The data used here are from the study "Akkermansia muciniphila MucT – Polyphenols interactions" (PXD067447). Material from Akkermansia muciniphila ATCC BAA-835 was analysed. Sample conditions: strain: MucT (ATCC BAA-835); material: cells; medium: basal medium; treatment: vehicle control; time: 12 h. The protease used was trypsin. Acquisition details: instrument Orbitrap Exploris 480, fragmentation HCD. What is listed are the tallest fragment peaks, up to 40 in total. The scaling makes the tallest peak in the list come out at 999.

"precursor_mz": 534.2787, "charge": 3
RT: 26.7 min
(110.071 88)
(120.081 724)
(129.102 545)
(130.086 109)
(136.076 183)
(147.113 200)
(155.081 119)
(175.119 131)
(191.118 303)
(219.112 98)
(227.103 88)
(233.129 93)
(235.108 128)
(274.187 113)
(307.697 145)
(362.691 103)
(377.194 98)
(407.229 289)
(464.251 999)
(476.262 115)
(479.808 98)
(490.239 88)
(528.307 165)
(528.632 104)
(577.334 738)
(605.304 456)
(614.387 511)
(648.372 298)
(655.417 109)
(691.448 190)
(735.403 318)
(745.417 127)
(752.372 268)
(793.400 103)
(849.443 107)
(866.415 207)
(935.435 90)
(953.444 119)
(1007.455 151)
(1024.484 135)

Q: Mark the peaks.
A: 147.113 (y1); 407.229 (y3); 464.251 (y4); 577.334 (y5); 648.372 (y6); 735.403 (y7); 849.443 (y8); 377.194 (b3); 476.262 (b4); 605.304 (b5); 752.372 (b6); 866.415 (b7); 953.444 (b8); 1024.484 (b9); 129.102 (y1-H2O); 130.086 (y1-NH3); 935.435 (b8-H2O); 1007.455 (b9-NH3); 155.081 (int. GP); 120.081 (Imm-F); 136.076 (Imm-Y)

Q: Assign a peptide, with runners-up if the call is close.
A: GYRVEFNSAIGPYK
Confidence: high

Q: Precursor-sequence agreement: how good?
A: Calculated m/z 534.2755 implies an error of +6.1 ppm.